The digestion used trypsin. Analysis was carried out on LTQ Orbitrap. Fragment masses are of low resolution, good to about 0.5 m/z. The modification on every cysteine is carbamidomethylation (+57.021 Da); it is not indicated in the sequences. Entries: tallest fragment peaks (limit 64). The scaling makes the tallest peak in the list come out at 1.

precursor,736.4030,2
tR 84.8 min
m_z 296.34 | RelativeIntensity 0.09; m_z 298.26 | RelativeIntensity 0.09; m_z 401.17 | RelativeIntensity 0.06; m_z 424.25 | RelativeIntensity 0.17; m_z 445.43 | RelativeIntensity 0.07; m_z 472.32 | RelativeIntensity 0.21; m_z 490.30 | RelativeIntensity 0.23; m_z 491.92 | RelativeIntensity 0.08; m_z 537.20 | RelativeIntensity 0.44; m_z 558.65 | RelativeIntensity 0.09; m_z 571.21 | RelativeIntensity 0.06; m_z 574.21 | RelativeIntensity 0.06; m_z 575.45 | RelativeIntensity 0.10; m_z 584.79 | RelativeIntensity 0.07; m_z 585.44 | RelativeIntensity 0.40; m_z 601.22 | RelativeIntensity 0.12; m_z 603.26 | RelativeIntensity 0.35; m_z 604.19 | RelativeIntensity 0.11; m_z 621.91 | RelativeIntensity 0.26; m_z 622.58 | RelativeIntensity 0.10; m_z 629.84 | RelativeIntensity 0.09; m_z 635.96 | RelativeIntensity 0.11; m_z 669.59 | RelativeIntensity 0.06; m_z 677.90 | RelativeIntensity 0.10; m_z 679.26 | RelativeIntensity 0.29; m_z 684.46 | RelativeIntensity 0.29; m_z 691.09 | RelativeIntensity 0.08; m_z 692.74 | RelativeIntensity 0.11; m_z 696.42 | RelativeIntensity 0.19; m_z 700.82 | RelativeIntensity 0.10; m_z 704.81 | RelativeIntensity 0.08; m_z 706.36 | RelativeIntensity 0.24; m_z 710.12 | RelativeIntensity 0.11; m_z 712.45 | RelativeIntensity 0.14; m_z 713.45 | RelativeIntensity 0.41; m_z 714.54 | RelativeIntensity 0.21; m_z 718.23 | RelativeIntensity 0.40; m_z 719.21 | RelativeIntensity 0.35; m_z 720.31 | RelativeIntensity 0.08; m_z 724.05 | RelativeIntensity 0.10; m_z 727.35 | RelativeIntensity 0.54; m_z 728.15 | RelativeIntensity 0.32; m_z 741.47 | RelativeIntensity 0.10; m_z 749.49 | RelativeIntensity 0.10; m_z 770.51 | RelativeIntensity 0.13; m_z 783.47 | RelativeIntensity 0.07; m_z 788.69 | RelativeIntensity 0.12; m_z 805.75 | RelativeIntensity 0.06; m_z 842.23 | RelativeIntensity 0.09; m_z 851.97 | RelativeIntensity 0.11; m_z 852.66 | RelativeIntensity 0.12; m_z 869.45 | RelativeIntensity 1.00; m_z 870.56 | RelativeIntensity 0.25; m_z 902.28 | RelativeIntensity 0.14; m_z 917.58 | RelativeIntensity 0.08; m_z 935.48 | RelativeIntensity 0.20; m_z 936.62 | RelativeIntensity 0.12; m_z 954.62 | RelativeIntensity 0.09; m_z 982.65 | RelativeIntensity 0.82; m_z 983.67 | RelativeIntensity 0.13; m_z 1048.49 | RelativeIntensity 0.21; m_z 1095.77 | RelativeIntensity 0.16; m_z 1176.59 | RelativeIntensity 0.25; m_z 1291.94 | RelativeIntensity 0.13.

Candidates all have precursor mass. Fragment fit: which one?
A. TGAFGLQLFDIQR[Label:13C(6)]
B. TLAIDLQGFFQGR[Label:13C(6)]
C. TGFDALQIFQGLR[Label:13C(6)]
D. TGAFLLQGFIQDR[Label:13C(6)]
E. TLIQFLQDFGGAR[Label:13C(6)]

TGAFLLQGFIQDR[Label:13C(6)], listed as D.

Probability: 99%
Peaks accounted for: 296.34 = y(2), 424.25 = y(3), 472.32 = b(5)-H2O, 490.30 = b(5), 491.92 = y(8)²⁺, 537.20 = y(4), 585.44 = b(6)-H2O, 603.26 = b(6), 604.19 = b(6) isotope, 621.91 = y(10)²⁺, 684.46 = y(5), 713.45 = b(7)-H2O, 714.54 = b(7)-H2O isotope, 727.35 = prec-H2O²⁺, 741.47 = y(6), 770.51 = b(8)-H2O, 869.45 = y(7), 870.56 = y(7) isotope, 917.58 = b(9)-H2O, 935.48 = b(9), 936.62 = b(9) isotope, 982.65 = y(8), 983.67 = y(8) isotope, 1048.49 = b(10), 1095.77 = y(9), 1176.59 = b(11)